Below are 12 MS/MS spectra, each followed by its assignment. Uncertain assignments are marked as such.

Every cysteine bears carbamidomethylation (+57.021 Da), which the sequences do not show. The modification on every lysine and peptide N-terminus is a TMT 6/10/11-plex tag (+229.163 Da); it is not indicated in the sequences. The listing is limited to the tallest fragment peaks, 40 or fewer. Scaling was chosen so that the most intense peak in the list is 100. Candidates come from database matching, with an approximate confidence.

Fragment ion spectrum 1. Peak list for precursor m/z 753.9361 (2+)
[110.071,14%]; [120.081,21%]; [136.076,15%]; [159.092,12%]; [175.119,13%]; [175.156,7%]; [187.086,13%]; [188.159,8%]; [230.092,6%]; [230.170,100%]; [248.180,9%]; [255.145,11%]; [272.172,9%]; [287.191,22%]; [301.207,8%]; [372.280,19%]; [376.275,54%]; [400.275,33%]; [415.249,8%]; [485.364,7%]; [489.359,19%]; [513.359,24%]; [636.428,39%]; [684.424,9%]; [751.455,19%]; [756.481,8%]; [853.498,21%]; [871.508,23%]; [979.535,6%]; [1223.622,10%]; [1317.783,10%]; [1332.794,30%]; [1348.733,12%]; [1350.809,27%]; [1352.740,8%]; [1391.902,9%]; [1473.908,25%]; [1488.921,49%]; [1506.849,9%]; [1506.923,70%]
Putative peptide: ANLGVFSVFAPR (0.90)
PTMs: only the fixed ones; Elemental formula: C68[13C]4H112N17[15N]O17; Share of listed intensity explained: 23%; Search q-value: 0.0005; Protein match: Structural maintenance of chromosomes flexible hinge domain-containing protein 1 (SMCHD1, A6NHR9); Protein's organism: Homo sapiens
Matched peaks: F immonium at 120.081, y_1 at 175.119, intact tag at 230.170, y_2-NH3 at 255.145, y_2 at 272.172, b_1 at 301.207, b_2 at 415.249, b_5 at 684.424, y_9 at 979.535

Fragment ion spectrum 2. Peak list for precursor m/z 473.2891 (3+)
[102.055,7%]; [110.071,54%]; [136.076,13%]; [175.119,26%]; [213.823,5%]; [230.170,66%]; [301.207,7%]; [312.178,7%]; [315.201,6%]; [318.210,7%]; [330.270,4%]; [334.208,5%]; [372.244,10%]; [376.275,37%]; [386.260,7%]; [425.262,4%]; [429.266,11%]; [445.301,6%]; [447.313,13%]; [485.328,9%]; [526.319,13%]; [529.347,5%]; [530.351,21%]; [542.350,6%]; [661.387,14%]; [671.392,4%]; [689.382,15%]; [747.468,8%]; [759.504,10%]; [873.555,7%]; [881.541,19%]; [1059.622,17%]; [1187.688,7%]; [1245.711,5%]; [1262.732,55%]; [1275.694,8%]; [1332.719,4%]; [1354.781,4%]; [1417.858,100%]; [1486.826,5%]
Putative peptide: AQLEQSKR (0.90)
PTMs: only the fixed ones; Elemental formula: C55[13C]8H110N16[15N]2O18; Share of listed intensity explained: 37%; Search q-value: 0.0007; Protein match: Spectrin beta chain, erythrocytic (SPTB, P11277); Protein's organism: Homo sapiens
Matched peaks: E immonium at 102.055, y_1 at 175.119, intact tag at 230.170, b_1 at 301.207, b_2 at 429.266, b_3 at 542.350, b_4 at 671.392, y_4 at 747.468, parent at 1417.858

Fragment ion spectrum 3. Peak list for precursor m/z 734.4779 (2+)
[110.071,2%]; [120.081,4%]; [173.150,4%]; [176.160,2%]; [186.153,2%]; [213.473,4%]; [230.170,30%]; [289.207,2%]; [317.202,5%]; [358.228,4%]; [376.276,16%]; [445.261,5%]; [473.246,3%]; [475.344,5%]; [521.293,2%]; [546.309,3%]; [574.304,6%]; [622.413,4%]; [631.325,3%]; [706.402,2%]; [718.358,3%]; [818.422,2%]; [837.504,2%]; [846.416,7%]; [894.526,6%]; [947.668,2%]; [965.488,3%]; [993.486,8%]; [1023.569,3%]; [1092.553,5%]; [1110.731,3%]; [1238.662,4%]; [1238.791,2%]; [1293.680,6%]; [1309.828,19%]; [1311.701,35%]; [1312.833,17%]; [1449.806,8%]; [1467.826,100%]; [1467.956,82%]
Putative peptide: SFGTLKK (0.90)
PTMs: only the fixed ones; Elemental formula: C60[13C]12H121N12[15N]3O16; Share of listed intensity explained: 34%; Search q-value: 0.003
Matched peaks: F immonium at 120.081, intact tag at 230.170, a_1 at 289.207, b_1 at 317.202, y_1 at 376.276, b_3 at 521.293, y_4 at 947.668, parent at 1467.956

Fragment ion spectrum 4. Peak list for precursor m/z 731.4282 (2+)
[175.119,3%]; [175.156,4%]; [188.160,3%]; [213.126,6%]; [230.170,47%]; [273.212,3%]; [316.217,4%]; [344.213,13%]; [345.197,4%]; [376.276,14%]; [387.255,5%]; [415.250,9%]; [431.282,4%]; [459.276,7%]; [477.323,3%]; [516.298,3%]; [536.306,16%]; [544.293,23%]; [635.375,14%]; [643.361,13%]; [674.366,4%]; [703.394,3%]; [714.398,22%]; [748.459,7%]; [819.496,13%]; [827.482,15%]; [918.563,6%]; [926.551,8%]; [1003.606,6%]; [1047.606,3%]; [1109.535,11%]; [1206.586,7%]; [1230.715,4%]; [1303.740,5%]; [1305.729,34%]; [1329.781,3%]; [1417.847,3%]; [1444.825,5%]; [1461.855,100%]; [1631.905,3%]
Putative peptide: NAEVAIVCK (0.99)
PTMs: only the fixed ones; Elemental formula: C58[13C]8H114N14[15N]2O18S; Share of listed intensity explained: 73%; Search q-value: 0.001; Protein match: Potassium-transporting ATPase subunit beta (ATP4B, P51164); Protein's organism: Homo sapiens
Matched peaks: intact tag at 230.170, a_1 at 316.217, b_1 at 344.213, y_1 at 376.276, a_2 at 387.255, b_2 at 415.250, a_3 at 516.298, y_2 at 536.306, b_3 at 544.293, y_3 at 635.375, b_4 at 643.361, b_5 at 714.398, y_4 at 748.459, y_5 at 819.496, b_6 at 827.482, y_6 at 918.563, b_7 at 926.551, y_7 at 1047.606, parent at 1461.855

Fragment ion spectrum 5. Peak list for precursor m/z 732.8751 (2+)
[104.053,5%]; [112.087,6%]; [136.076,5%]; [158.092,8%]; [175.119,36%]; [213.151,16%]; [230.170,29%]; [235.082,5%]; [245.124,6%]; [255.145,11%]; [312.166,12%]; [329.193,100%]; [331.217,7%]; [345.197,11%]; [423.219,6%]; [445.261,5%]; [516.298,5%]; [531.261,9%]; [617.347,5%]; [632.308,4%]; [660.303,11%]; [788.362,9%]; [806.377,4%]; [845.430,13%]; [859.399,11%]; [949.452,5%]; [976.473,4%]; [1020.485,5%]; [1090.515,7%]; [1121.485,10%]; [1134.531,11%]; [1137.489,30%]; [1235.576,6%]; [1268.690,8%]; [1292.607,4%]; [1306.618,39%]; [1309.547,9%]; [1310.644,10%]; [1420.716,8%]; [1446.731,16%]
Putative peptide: TNATNNMNLSR (0.99)
PTMs: only the fixed ones; Elemental formula: C55[13C]4H102N19[15N]O21S; Share of listed intensity explained: 31%; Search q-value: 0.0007; Protein match: E3 ubiquitin-protein ligase HECTD1 (HECTD1, Q9ULT8); Protein's organism: Homo sapiens
Matched peaks: M immonium at 104.053, R-NH3 immonium at 112.087, y_1-NH3 at 158.092, y_1 at 175.119, intact tag at 230.170, y_2-NH3 at 245.124, b_1 at 331.217, b_2 at 445.261, b_3 at 516.298, b_4 at 617.347, b_6 at 845.430, y_8 at 949.452, b_7 at 976.473, y_9 at 1020.485, b_8 at 1090.515, y_10 at 1134.531

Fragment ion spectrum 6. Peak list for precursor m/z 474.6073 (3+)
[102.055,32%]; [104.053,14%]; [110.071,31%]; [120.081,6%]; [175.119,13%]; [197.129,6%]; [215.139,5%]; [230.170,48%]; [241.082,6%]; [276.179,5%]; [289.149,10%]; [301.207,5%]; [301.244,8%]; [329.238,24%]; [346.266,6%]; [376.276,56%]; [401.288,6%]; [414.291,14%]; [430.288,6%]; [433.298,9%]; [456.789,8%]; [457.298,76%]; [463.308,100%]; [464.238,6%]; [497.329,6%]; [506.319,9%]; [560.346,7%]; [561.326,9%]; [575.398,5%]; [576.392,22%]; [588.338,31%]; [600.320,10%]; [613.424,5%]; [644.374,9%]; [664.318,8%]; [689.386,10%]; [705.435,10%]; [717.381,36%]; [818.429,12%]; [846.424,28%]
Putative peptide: VQMEELSK (0.99)
PTMs: only the fixed ones; Elemental formula: C56[13C]8H110N12[15N]2O19S; Share of listed intensity explained: 72%; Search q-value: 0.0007; Protein match: Plectin (PLEC, Q15149); Protein's organism: Homo sapiens
Matched peaks: E immonium at 102.055, M immonium at 104.053, intact tag at 230.170, a_1 at 301.244, b_1 at 329.238, y_1 at 376.276, b_2 at 457.298, y_2 at 463.308, a_3 at 560.346, y_3 at 576.392, b_3 at 588.338, a_4 at 689.386, y_4 at 705.435, b_4 at 717.381, a_5 at 818.429, b_5 at 846.424

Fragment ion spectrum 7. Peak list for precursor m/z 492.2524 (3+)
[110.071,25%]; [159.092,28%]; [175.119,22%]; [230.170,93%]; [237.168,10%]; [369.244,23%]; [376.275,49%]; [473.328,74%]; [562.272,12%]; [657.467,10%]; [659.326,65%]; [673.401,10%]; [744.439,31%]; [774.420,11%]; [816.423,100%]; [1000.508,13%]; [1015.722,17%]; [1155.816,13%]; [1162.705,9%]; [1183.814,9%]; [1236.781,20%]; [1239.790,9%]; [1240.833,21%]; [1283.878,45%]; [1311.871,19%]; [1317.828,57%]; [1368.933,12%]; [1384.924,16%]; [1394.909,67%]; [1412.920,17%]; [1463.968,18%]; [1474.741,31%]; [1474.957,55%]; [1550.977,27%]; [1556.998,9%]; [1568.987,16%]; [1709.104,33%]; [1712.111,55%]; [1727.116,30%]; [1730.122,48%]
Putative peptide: RPMSDPSWNR (0.90)
PTMs: only the fixed ones; Elemental formula: C60[13C]4H100N19[15N]O18S; Share of listed intensity explained: 30%; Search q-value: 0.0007; Protein match: GTPase-activating protein and VPS9 domain-containing protein 1 (GAPVD1, Q14C86); Protein's organism: Homo sapiens
Matched peaks: W immonium at 159.092, y_1 at 175.119, intact tag at 230.170, y_4 at 562.272, y_5 at 659.326, b_5 at 816.423, b_7 at 1000.508, parent at 1474.741

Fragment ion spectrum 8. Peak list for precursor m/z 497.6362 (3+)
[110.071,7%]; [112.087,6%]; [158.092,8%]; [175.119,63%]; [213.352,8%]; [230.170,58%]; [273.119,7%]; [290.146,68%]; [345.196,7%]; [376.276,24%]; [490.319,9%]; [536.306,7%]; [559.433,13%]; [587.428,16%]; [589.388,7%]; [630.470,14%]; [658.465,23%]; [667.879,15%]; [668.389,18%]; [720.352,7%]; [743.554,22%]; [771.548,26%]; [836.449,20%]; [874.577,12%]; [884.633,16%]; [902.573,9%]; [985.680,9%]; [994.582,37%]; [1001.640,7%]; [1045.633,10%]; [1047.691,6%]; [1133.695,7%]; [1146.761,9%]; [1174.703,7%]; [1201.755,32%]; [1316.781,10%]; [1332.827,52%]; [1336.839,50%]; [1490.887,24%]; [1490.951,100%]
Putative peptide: KAILTTDDR (0.99)
PTMs: only the fixed ones; Elemental formula: C59[13C]8H117N15[15N]2O20; Share of listed intensity explained: 50%; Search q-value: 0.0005; Protein match: Flavin-containing monooxygenase 5 (FMO5, P49326); Protein's organism: Homo sapiens
Matched peaks: R-NH3 immonium at 112.087, y_1-NH3 at 158.092, y_1 at 175.119, intact tag at 230.170, y_2-NH3 at 273.119, y_2 at 290.146, a_1 at 559.433, b_1 at 587.428, a_2 at 630.470, b_2 at 658.465, y_6 at 720.352, a_3 at 743.554, b_3 at 771.548, b_4 at 884.633, b_5 at 985.680, b_7 at 1201.755, b_8 at 1316.781, parent at 1490.887

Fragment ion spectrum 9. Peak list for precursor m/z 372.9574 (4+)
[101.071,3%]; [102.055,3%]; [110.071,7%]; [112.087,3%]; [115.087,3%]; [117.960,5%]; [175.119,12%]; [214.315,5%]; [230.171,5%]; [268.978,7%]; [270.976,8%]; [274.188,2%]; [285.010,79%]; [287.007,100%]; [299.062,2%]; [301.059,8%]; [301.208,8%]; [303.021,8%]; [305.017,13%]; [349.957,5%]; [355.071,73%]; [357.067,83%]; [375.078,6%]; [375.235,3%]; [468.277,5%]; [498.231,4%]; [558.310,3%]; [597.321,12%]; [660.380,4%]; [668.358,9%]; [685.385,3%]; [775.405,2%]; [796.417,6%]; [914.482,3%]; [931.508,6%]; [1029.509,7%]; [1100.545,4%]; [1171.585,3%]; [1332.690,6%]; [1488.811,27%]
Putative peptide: AAADRDRETVR (0.90)
PTMs: only the fixed ones; Elemental formula: C57[13C]4H106N21[15N]O21; Share of listed intensity explained: 17%; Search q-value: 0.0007; Protein match: Atypical kinase COQ8A, mitochondrial (COQ8A, Q8NI60); Protein's organism: Homo sapiens
Matched peaks: E immonium at 102.055, R-NH3 immonium at 112.087, y_1 at 175.119, intact tag at 230.171, y_2 at 274.188, b_1 at 301.208, y_3 at 375.235, b_4 at 558.310, y_5 at 660.380, y_6 at 775.405, y_7-NH3 at 914.482, y_7 at 931.508, y_8-NH3 at 1029.509, y_9-NH3 at 1100.545, y_10-NH3 at 1171.585, parent at 1488.811

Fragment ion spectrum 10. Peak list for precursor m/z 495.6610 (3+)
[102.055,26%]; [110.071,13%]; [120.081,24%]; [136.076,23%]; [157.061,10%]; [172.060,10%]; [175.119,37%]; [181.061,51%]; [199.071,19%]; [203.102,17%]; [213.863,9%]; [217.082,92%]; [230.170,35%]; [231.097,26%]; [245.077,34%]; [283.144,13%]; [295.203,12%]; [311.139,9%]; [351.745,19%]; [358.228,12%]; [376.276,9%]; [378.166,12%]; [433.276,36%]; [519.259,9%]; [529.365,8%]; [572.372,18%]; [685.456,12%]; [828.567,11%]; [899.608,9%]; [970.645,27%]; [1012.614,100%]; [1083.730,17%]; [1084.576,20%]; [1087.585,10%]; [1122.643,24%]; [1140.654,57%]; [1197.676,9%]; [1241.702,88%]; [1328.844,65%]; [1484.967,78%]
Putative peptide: KLQAALINR (0.90)
PTMs: only the fixed ones; Elemental formula: C61[13C]8H123N17[15N]2O16; Share of listed intensity explained: 19%; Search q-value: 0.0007; Protein match: Golgin subfamily B member 1 (GOLGB1, Q14789); Protein's organism: Homo sapiens
Matched peaks: y_1 at 175.119, intact tag at 230.170, b_3 at 828.567, b_4 at 899.608, b_5 at 970.645, b_6 at 1083.730, parent at 1484.967

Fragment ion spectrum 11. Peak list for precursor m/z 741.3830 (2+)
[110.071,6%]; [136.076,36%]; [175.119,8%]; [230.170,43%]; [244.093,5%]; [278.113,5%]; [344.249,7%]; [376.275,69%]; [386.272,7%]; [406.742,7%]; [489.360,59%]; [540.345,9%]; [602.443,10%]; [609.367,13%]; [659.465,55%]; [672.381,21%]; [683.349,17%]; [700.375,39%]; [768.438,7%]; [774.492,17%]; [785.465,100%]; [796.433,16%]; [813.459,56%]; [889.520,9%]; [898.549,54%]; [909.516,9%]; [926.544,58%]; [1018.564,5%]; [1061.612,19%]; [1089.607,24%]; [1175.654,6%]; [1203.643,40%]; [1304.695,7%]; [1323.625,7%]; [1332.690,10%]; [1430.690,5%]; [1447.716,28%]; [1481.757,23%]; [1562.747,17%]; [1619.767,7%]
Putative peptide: EFVNESVSWR (0.60)
Matched peaks: y_1 at 175.119, intact tag at 230.170, parent at 1481.757

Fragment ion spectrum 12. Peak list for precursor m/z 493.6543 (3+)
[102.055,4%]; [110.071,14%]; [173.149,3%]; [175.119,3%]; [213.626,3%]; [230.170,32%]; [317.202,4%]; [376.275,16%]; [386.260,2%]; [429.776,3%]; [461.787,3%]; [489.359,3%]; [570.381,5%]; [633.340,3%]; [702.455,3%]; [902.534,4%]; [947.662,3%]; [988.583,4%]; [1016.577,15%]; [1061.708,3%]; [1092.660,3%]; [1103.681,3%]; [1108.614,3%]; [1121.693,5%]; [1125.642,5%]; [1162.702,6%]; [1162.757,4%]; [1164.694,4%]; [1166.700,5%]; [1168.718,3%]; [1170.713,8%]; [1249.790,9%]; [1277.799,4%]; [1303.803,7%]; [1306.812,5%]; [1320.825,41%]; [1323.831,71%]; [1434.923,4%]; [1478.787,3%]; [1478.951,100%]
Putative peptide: STNTLKK (0.90)
PTMs: only the fixed ones; Elemental formula: C57[13C]12H122N13[15N]3O18; Share of listed intensity explained: 40%; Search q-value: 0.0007; Protein match: Kalirin (KALRN, O60229); Protein's organism: Homo sapiens
Matched peaks: intact tag at 230.170, b_1 at 317.202, y_1 at 376.275, b_4 at 633.340, y_4 at 947.662, y_5 at 1061.708, b_6 at 1103.681, y_6 at 1162.757, parent at 1478.951

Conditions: Sample origin: Homo sapiens. Proteins were proteolysed with trypsin. Spectra from Q Exactive HF-X. Where isotope peaks gave a fragment's charge, it was converted to its singly charged m/z.